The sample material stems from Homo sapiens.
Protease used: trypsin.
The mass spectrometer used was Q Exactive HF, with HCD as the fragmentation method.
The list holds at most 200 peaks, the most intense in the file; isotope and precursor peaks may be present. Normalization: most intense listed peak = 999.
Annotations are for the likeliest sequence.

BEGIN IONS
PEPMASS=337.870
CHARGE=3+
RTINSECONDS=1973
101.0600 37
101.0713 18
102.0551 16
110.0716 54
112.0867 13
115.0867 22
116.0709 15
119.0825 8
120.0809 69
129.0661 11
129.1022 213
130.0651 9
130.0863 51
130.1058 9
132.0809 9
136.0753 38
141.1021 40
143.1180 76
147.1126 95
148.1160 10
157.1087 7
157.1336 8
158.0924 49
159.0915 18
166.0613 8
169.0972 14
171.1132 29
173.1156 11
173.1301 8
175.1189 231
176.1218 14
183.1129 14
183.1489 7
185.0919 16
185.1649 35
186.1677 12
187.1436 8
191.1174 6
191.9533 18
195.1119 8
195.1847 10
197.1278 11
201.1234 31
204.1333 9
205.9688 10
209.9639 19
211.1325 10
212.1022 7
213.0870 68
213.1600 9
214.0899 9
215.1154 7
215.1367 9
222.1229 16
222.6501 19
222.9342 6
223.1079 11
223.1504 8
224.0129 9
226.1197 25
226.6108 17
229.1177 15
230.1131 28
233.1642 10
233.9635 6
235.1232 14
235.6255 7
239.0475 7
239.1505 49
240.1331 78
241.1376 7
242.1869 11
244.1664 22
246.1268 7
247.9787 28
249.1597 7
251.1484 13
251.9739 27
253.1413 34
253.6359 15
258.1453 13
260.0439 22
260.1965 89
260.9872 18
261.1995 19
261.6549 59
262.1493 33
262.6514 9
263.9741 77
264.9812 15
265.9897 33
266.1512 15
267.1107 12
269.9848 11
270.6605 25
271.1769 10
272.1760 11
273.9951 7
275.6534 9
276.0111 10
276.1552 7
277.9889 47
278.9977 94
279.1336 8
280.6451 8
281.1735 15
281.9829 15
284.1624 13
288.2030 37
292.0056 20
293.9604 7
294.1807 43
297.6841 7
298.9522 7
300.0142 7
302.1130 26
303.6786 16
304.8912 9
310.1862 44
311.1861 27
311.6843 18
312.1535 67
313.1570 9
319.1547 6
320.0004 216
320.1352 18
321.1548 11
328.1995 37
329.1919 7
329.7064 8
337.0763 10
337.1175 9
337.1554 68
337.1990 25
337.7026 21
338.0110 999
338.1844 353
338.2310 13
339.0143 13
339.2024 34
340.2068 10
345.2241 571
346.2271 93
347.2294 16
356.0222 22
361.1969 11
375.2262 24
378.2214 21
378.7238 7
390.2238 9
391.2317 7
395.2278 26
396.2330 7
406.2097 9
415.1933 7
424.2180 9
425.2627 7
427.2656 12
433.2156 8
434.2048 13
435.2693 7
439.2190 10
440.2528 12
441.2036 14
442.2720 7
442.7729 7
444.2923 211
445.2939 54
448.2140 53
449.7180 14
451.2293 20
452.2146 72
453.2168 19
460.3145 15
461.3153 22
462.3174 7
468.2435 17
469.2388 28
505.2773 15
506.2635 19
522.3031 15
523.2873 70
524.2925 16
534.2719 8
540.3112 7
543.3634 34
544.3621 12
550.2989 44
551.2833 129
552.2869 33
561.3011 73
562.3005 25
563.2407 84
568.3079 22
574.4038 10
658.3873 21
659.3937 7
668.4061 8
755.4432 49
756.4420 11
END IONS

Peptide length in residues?
9 residues long.

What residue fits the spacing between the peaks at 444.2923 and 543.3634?
Observed 99.0711, residue mass 99.0684, matched to valine (V).

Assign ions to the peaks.
175.1189 -> y1+ +R, 288.2030 -> y2+ +I, 345.2241 -> y3+ +G, 173.1156 -> y3++, 444.2923 -> y4+ +V, 222.6501 -> y4++, 543.3634 -> y5+ +V, 658.3873 -> y6+ +D, 755.4432 -> y7+ +P, 378.2214 -> y7++, 442.2720 -> y8++ +K, 469.2388 -> b4+, 235.1232 -> b4++, 568.3079 -> b5+ +V, 157.1087 -> y1-H2O+, 158.0924 -> y1-NH3+, 271.1769 -> y2-NH3+, 328.1995 -> y3-NH3+, 427.2656 -> y4-NH3+, 239.1505 -> b2-H2O+, 240.1331 -> b2-NH3+, 120.0809 -> b2-H2O++, 169.0972 -> b3-NH3++, 451.2293 -> b4-H2O+, 452.2146 -> b4-NH3+, 226.1197 -> b4-H2O++, 226.6108 -> b4-NH3++, 550.2989 -> b5-H2O+, 551.2833 -> b5-NH3+, 275.6534 -> b5-H2O++, 101.0713 -> a1+, 540.3112 -> a5+, 143.1180 -> internal GI-CO, 171.1132 -> internal GI, 185.0919 -> internal PD-CO, 213.0870 -> internal PD, 312.1535 -> internal PDV, 440.2528 -> internal KPDV, 468.2435 -> internal PDVVG, 112.0867 -> imm(R-NH3), 176.1218 -> y1+ M+1, 214.0899 -> internal PD M+1, 223.1504 -> y4++ M+1, 235.6255 -> b4++ M+1, 241.1376 -> b2-NH3+ M+1, 313.1570 -> internal PDV M+1, 346.2271 -> y3+ M+1, 347.2294 -> y3+ M+2, 378.7238 -> y7++ M+1, 442.7729 -> y8++ M+1, 445.2939 -> y4+ M+1, 453.2168 -> b4-NH3+ M+1, 544.3621 -> y5+ M+1, 552.2869 -> b5-NH3+ M+1, 659.3937 -> y6+ M+1, 756.4420 -> y7+ M+1

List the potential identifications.
QKPDVVGIR (99%)

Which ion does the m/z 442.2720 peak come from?
Ion y8++ is the peak at m/z 442.2720: the last 8 residues (KPDVVGIR), charge 2+.

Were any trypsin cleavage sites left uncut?
No site was missed.

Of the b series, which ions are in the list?
b4 and b5.

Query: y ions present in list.
y1, y2, y3, y4, y5, y6, y7 and y8.